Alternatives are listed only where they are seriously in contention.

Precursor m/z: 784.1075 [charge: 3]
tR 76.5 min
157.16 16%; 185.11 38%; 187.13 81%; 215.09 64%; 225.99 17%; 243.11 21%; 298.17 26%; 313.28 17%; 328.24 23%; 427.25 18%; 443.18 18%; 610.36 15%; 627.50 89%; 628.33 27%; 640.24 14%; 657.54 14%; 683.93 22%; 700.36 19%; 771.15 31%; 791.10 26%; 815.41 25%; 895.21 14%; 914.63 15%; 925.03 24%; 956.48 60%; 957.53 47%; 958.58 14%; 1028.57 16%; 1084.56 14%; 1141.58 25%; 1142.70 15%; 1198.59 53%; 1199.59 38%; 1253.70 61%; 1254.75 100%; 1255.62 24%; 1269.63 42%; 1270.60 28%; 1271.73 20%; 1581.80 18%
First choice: TILSNQIVDIPQNVDINLKGR - almost certain, 99%
Mods: none | Monoisotopic mass: 2349.3016 Da | Mass error: -0.4 ppm | Bonds covered: 9 of 20 | Order not shown by the fragments: T1-I2, S4-I7, V8-D9, P11-Q12, I16-R21
Assignments:
mz,ion
627.50,y11++
187.13,a2
215.09,b2
1253.70,y11
956.48,a9
791.10,y14++
815.41,y7
328.24,b3
683.93,y12++
700.36,y6
1028.57,y9
157.16,y1-H2O
914.63,y8
640.24,b6-NH3 or y17-H2O+++

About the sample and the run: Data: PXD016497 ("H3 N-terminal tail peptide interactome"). The sample was obtained from Xenopus laevis. Proteins were digested with trypsin. Acquired on Orbitrap Fusion with HCD. Fragment masses are of low resolution, good to about 0.5 m/z.